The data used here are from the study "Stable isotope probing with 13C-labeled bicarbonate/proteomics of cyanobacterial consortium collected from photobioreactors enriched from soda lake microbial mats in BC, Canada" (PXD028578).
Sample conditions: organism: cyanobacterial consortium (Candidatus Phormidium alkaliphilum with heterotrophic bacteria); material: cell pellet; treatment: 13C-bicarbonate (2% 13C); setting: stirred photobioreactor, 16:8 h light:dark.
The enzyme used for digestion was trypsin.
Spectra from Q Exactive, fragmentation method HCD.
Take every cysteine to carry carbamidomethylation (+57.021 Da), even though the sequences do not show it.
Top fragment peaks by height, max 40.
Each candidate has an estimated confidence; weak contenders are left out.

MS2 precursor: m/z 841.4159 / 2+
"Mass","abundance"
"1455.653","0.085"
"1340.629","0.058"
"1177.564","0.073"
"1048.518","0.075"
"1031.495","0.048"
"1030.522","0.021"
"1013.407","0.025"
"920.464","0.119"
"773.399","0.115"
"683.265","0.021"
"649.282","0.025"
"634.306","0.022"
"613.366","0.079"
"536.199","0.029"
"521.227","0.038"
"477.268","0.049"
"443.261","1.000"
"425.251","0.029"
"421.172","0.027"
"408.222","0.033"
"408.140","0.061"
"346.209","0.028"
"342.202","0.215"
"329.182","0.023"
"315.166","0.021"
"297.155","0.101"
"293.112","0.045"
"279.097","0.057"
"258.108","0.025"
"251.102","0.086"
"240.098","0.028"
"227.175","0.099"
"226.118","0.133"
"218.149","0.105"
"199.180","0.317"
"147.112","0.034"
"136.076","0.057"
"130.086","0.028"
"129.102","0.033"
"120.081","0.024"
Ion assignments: y1 +K at 147.112 | y2 +A at 218.149 | y3 +Q at 346.209 | y4 +P at 443.261 | y6 +GI at 613.366 | y7 +C at 773.399 | y8 +F at 920.464 | y9 +Q at 1048.518 | y10 +E at 1177.564 | y11 +Y at 1340.629 | y12 +D at 1455.653 | b2 +LI at 227.175 | b3 +D at 342.202 | b5 +YE at 634.306 | y1-H2O at 129.102 | y1-NH3 at 130.086 | y3-NH3 at 329.182 | y4-H2O at 425.251 | y9-NH3 at 1031.495 | a2 at 199.180 | internal PQ at 226.118 | internal EQ-H2O at 240.098 | internal DY-CO at 251.102 | internal EQ at 258.108 | internal DY at 279.097 | internal YE at 293.112 | internal PQA at 297.155 | internal DYE at 408.140 | internal YEQ at 421.172 | internal IDYE at 521.227 | internal DYEQ at 536.199 | immonium F at 120.081 | immonium Y at 136.076
Hits:
#1 LIDYEQFCGIPQAK (prob. 0.99)
Modified residues: only the fixed ones | Molecular formula: C76H116N18O23S | Precursor error: -0.5 ppm | Explained intensity: 94% | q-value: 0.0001 | Precursor neutral mass: 1680.817 Da